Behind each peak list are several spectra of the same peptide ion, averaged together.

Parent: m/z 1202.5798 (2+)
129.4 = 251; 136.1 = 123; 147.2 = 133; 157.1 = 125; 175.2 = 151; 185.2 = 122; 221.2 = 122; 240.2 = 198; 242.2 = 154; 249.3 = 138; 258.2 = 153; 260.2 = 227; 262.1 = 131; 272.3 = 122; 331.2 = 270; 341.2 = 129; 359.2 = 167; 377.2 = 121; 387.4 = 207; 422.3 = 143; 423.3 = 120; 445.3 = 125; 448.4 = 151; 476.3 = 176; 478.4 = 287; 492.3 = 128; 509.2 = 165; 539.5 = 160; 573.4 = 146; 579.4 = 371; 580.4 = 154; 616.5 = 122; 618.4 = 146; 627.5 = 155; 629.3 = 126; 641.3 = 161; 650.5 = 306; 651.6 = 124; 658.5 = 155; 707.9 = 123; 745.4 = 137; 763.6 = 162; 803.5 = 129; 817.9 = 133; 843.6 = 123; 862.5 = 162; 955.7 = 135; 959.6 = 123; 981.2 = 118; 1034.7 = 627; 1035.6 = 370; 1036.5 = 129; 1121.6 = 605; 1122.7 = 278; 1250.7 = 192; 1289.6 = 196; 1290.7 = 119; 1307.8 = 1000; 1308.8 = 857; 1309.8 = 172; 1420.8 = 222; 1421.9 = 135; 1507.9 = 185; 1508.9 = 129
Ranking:
* GVTFAC[Carbamidomethyl]M[Oxidation]NSIGESPSSLATFALK | 0.99
PTMs: carbamidomethylation on C6 and oxidation on M7
Formula: C104H166N26O35S2
Monoisotopic mass: 2403.1450 Da
Matched intensity: 61%
Order not fixed by the main ion series: G1-V2, F4-A5, C6-N8, P14-S16
Labelled peaks: {"y13": 1307.8, "y13 isotope": 1308.8, "y10": 1034.7, "y11": 1121.6, "y5": 579.4, "y10 isotope": 1035.6, "y6": 650.5, "y4": 478.4, "y11 isotope": 1122.7, "y3": 331.2, "y2": 260.2, "y14": 1420.8, "b4-H2O": 387.4, "b3-H2O": 240.2, "y12": 1250.7, "y15": 1507.9, "b5": 476.3, "y7": 763.6, "y5 isotope": 580.4, "y2-H2O": 242.2, "b3": 258.2, "a5": 448.4, "b6-H2O": 618.4, "y14 isotope": 1421.9, "y1": 147.2, "y15 isotope": 1508.9, "b2": 157.1, "y6 isotope": 651.6}

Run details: Species sampled: Zea mays. Precursors were fragmented using HCD. MS2 resolution: low (0.5 m/z tolerance).